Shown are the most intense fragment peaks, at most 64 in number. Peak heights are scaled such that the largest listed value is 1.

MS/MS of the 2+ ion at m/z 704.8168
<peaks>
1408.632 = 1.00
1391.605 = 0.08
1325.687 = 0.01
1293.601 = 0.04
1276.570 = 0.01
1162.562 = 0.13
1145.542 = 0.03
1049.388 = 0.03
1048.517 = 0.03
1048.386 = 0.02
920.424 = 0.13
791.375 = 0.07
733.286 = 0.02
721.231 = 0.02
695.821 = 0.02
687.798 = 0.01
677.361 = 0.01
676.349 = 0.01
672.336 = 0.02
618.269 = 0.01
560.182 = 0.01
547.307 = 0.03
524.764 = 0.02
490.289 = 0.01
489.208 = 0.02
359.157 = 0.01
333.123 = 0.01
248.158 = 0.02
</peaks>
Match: N(deam)MNKEDEGEITK
How sure: confident
Error: +0.2 ppm | Intensity explained: 88% | Backbone bonds with an ion: 10 of 11 | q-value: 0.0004 | Source protein: Tenascin (TNC, P24821) | Residues: 748-759 | Neutral mass: 1407.619 Da | Order not shown by the fragments: T11-K12
Assignments:
ion	m/z
y2	248.158
y4	490.289
y5	547.307
y6	676.349
y7	791.375
y8	920.424
y9	1048.517
y9^2+	524.764
y10	1162.562
y11	1293.601
b4	489.208
b6	733.286
b9	1048.386
y10-NH3	1145.542
y11-NH3	1276.570
a3	333.123
precursor-H2O^2+	695.821
precursor	1408.632

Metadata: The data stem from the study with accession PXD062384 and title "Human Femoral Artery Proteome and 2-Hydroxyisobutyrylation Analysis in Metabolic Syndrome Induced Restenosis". Source species: Homo sapiens. The study examines how metabolic syndrome relates to restenosis after stenting in peripheral arterial disease, profiling the proteome and lysine 2-hydroxyisobutyrylation (Khib) in human femoral artery tissue. Whole-proteome and Khib-modified peptide analyses were performed on restenotic vessels from patients with and without metabolic syndrome. Enzyme used for proteolysis: trypsin. MS/MS acquired on timsTOF Pro. Multiply charged fragments may be listed at their singly charged m/z, since the data were charge-deconvoluted.